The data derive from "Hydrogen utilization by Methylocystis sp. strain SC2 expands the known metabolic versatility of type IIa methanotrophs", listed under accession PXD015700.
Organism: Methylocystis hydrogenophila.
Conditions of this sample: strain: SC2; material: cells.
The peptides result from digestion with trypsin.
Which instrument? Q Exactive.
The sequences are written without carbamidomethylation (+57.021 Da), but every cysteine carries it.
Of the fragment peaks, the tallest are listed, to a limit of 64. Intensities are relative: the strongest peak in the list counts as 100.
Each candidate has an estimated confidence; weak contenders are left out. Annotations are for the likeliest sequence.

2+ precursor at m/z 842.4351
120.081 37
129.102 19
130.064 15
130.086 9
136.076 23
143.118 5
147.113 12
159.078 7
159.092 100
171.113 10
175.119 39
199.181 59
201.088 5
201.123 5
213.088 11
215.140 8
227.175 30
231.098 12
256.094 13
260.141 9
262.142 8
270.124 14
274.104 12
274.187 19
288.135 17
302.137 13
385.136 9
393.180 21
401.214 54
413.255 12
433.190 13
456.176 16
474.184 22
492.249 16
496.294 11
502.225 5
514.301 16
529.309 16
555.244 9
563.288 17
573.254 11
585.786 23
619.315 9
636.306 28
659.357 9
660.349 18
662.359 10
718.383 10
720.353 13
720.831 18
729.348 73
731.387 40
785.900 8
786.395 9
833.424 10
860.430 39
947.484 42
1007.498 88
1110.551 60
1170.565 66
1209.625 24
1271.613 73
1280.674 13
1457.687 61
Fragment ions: {"175.119": "y1 +R", "401.214": "y3 +PE", "529.309": "y4 +K", "660.349": "y5 +M", "731.387": "y6 +A", "860.430": "y7 +E", "1007.498": "y8 +F", "1170.565": "y9 +Y", "585.786": "y9++", "1271.613": "y10 +T", "636.306": "y10++", "1457.687": "y11 +W", "729.348": "y11++", "227.175": "b2 +LI", "413.255": "b3 +W", "514.301": "b4 +T", "720.831": "y11-NH3++", "496.294": "b4-H2O", "659.357": "b5-H2O", "199.181": "a2", "833.424": "parent-H2O++", "201.088": "internal-EA", "260.141": "internal-MK", "270.124": "internal-WT-H2O", "288.135": "internal-WT", "120.081": "immonium F", "136.076": "immonium Y", "159.092": "immonium W"}
First choice: LIWTYFEAMKPER, probability 90%
Elemental formula: C80H118N18O20S | Theoretical neutral mass: 1682.8490 Da | Precursor error: +3.9 ppm | Share of listed intensity explained: 66% | Cleavages seen: 10 of 12 | Order not shown by the fragments: P11-E12